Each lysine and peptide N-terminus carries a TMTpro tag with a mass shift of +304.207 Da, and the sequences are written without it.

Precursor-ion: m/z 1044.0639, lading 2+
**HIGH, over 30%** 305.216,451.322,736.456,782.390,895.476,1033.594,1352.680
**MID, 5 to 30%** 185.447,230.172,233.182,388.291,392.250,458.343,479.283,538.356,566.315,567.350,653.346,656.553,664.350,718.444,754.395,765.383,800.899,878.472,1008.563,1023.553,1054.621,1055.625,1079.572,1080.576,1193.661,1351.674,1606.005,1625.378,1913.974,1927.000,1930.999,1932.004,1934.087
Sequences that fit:
- SSSSEILGGNDPTSK	99%
Calculated mass: 2086.1039 Da; Precursor mass error: +4.5 ppm; Intensity explained: 53%; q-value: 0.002; Protein: X-linked retinitis pigmentosa GTPase regulator (Rpgr, Q9R0X5); Precursor neutral mass: 2086.113 Da; Residues the ladder does not order: G8-D11, P12-T13
Ion assignments: 305.216 intact tag; 392.250 b1+; 451.322 y1+; 479.283 b2+; 538.356 y2+; 566.315 b3+; 653.346 b4+; 718.444 y4-H2O+; 736.456 y4+; 754.395 a5+; 782.390 b5+; 895.476 b6+; 1008.563 b7+; 1079.572 y8+; 1080.576 y8+ iso1; 1351.674 b11+

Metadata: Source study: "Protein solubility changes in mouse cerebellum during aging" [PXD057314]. The sample analysed here came from Mus musculus. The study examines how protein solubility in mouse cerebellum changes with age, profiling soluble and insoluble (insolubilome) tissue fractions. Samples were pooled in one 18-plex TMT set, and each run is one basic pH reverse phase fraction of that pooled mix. Recorded for this sample: run type: fraction series; material: cerebellum; fraction: 64. The digest was prepared with trypsin. Note that the data were acquired on Orbitrap Exploris 480 with HCD fragmentation.